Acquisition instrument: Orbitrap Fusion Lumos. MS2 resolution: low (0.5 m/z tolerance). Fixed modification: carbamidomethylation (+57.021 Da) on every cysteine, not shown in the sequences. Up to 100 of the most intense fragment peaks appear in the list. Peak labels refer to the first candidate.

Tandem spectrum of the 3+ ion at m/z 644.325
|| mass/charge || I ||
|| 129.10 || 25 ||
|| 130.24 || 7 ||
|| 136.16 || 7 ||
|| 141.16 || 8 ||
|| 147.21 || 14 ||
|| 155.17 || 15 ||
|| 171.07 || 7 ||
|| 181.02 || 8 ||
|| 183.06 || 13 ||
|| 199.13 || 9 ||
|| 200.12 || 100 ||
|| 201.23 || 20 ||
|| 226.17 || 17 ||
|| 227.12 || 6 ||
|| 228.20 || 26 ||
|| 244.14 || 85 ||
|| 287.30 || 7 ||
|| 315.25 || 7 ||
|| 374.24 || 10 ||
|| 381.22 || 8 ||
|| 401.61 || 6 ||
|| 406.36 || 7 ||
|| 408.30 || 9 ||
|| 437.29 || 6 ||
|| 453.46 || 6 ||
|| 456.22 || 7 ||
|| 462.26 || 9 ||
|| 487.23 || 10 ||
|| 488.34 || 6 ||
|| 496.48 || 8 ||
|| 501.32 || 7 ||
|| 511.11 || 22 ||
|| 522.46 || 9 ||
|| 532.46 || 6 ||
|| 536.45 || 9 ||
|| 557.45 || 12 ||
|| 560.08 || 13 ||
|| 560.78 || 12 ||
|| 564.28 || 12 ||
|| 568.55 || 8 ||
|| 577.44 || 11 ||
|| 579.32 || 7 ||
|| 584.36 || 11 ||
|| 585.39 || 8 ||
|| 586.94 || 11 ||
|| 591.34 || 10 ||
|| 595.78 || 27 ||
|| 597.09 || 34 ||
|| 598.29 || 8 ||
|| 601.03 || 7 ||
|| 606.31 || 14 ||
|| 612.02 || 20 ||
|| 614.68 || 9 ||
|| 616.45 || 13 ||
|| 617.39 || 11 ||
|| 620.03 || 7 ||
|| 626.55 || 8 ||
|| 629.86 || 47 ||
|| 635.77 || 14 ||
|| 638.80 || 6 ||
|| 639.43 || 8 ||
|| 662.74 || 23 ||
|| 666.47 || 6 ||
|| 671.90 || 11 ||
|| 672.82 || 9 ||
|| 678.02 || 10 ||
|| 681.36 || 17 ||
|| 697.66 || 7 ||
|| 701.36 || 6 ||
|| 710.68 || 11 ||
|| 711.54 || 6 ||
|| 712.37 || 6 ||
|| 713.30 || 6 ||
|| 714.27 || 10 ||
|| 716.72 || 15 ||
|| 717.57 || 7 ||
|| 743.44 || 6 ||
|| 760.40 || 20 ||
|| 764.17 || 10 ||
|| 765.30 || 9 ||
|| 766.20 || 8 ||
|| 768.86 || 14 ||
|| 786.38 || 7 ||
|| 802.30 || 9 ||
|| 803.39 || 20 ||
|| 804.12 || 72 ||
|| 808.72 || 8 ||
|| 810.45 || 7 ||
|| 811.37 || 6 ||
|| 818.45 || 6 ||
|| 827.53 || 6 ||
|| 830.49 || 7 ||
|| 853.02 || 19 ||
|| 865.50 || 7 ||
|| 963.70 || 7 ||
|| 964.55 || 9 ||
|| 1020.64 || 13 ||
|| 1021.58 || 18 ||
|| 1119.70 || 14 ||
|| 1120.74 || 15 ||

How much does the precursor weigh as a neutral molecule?
A neutral mass of 1929.953 Da follows from (m/z − 1.00728) × 3.

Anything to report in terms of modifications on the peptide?
Yes. What should be reported: phosphorylation on S17.

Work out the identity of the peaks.
147.21 y1
810.45 y7
964.55 y9
560.08 y11(2+)
228.20 b2
315.25 b3
714.27 b7
129.10 y1-H2O
244.14 y5-H3PO4(2+)
200.12 a2 or y2-H2O
487.23 y5-H3PO4 or y14(3+)
584.36 y6-H3PO4 or b6-NH3
612.02 prec-H3PO4(3+)

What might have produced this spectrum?
NISSAQIVGPGPKPEAS[+79.9663]AK
How sure: high
Other contenders: n/a